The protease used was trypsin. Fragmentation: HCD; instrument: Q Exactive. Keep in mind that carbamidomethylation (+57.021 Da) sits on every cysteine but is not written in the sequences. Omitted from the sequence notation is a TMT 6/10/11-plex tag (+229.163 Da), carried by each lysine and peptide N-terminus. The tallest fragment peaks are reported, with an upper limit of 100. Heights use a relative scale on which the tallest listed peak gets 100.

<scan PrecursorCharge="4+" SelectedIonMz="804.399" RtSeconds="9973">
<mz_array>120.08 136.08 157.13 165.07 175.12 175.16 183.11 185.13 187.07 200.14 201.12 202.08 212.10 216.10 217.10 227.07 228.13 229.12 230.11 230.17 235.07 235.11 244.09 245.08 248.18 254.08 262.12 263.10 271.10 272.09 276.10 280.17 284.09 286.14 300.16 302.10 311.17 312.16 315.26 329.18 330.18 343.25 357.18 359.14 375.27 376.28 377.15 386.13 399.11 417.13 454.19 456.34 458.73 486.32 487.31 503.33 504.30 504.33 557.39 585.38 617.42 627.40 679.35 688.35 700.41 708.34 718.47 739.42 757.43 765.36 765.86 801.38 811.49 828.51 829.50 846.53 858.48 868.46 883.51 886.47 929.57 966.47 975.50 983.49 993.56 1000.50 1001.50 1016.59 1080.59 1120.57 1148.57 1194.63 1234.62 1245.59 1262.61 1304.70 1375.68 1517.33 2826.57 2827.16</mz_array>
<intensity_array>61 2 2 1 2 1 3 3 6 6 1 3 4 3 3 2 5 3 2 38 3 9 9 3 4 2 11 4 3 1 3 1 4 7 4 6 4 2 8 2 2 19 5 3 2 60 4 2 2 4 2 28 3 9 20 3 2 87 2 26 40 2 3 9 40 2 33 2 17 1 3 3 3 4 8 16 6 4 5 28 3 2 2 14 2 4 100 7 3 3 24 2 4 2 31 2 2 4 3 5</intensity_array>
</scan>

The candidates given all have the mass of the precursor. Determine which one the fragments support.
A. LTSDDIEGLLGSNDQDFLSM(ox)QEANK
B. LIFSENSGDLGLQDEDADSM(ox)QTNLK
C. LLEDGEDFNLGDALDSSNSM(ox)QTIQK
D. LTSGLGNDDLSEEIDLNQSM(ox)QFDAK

LLEDGEDFNLGDALDSSNSM(ox)QTIQK, choice C.

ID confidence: 0.99
Explained peaks: 120.08 [imm. F] | 157.13 [internal-AL-CO] | 185.13 [internal-AL] | 187.07 [internal-GE] | 200.14 [internal-NL-CO] | 201.12 [internal-LD-CO] | 202.08 [internal-SN] | 212.10 [internal-QT-H2O] | 227.07 [internal-ED-H2O] | 228.13 [internal-NL] | 229.12 [internal-LD] | 230.11 [internal-QT] | 230.17 [intact tag] | 235.07 [internal-SM(ox)] | 235.11 [internal-DF-CO] | 244.09 [internal-GDA] | 245.08 [internal-ED] | 262.12 [internal-FN] | 263.10 [internal-DF] | 276.10 [internal-M(ox)Q] | 284.09 [internal-EDG-H2O] | 286.14 [internal-LGD] | 300.16 [internal-DAL] | 302.10 [internal-EDG] | 315.26 [a1] | 343.25 [b1] | 357.18 [internal-LGDA] | 376.28 [y1] | 377.15 [internal-DFN] | 417.13 [internal-DGED] | 456.34 [b2] | 486.32 [y2-H2O] | 487.31 [y2-NH3] | 504.33 [y2] | 557.39 [a3] | 585.38 [b3] | 617.42 [y3] | 700.41 [b4] | 718.47 [y4] | 739.42 [b5-H2O] | 757.43 [b5] | 828.51 [y5-H2O] | 829.50 [y5-NH3] | 846.53 [y5] | 858.48 [a6] | 868.46 [b6-H2O] | 886.47 [b6] | 983.49 [b7-H2O] | 993.56 [y6] | 1001.50 [b7] | 1016.59 [y7-CH4SO] | 1080.59 [y7] | 1120.57 [a8] | 1148.57 [b8] | 1194.63 [y8] | 1234.62 [a9] | 1245.59 [b9-NH3] | 1262.61 [b9] | 1304.70 [y10-CH4SO] | 1375.68 [b10]